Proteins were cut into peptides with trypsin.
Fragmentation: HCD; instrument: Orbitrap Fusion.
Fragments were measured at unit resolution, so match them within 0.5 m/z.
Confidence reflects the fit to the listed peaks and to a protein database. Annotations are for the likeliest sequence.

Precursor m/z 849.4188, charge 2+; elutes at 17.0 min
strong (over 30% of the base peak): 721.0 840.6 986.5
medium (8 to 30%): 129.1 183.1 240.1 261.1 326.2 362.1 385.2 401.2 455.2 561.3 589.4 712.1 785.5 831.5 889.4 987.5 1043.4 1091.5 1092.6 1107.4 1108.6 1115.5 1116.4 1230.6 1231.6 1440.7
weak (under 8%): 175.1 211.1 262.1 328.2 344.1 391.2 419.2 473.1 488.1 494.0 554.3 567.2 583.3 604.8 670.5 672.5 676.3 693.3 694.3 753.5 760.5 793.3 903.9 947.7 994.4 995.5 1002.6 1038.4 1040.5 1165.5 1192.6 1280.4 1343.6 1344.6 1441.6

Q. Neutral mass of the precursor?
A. Computed: 1696.823 Da. Method: (m/z − 1.00728) × 2.

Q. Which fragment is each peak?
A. 175.1 (y1); 391.2 (y3); 561.3 (y5); 760.5 (y7); 889.4 (y8); 986.5 (y9); 1115.5 (y10); 1230.6 (y11); 1343.6 (y12); 1440.7 (y13); 721.0 (y13++); 583.3 (b5); 712.1 (y13-H2O++); 240.1 (b2-H2O); 840.6 (parent-H2O++); 987.5 (y9 isotope); 1116.4 (y10 isotope); 1231.6 (y11 isotope); 1344.6 (y12 isotope); 1441.6 (y13 isotope)

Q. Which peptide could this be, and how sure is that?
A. EKPLDEPEAQGLESR, 99%

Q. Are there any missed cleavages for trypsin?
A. There are none.

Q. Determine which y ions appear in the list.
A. y1, y3, y5, y7, y8, y9, y10, y11, y12 and y13.